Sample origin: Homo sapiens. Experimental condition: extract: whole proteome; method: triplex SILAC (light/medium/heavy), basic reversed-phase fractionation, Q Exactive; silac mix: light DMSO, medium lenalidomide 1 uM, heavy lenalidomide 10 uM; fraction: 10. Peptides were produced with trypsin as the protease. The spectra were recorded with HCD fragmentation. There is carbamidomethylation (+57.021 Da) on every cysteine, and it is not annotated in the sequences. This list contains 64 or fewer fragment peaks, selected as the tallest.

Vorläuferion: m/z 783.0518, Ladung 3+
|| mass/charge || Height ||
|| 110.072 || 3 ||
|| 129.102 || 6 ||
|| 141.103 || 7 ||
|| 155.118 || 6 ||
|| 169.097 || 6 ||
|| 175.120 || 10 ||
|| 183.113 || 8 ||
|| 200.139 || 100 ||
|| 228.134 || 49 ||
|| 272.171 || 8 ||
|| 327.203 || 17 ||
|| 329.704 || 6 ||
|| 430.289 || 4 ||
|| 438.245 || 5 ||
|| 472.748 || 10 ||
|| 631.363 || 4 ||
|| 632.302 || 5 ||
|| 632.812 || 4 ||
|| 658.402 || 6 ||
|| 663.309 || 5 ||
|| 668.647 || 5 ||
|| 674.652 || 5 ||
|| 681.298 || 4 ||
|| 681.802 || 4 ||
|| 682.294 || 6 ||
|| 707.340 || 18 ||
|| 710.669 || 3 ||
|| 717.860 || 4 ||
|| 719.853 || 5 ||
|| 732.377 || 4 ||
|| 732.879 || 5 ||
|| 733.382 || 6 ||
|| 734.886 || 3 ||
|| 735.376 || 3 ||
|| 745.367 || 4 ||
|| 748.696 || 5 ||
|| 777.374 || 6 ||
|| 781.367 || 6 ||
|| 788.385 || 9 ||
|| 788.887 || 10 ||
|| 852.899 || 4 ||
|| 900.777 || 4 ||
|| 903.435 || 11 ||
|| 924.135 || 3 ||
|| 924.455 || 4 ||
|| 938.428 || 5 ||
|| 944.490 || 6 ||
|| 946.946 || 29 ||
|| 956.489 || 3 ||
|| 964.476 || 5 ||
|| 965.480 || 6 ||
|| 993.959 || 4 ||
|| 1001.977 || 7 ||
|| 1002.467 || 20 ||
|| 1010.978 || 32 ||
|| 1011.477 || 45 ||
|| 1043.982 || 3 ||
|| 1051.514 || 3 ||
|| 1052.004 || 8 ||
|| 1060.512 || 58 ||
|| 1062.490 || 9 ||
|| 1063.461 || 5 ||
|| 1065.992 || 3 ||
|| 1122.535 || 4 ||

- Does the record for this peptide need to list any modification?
  Modifications to report: none.

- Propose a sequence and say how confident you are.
  1) NIVQSTEHLHEDNGDVEVRR (confidence 99%)

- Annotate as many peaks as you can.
  110.07 H immonium; 175.12 y1; 200.14 a2; 228.13 b2; 327.20 b3; 329.70 y5++; 430.29 y3; 472.75 y8++; 658.40 y5; 663.31 y11++; 707.34 y18+++; 719.85 y12++; 777.37 p-NH3+++; 788.39 y13++; 788.89 y13++ iso1; 852.90 y14++; 903.44 y15++; 938.43 y16-NH3++; 944.49 y8; 946.95 y16++; 1001.98 y17-H2O++; 1002.47 y17-NH3++; 1010.98 y17++; 1011.48 y17++ iso1; 1051.51 y18-H2O++; 1052.00 y18-NH3++; 1060.51 y18++